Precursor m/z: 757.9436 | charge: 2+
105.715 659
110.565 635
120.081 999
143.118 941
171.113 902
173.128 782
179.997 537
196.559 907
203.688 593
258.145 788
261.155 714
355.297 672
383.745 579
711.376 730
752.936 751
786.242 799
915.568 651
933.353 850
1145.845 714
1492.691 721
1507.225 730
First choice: VASITEQVLTLVNK [low]
Measured neutral mass: 1513.873 Da
Peak annotations:
143.118: a2
171.113: b2
258.145: b3
711.376: b7-H2O
261.155: y2

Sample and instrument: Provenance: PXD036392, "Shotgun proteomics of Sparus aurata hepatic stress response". Sample organism: Sparus aurata. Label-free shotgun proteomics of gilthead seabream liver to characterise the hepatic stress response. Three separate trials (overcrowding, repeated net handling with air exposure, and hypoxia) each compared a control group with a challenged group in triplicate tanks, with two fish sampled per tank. Sample conditions: material: liver; trial: overcrowding; time: 54 days. Protease: trypsin. MS instrument: Q Exactive.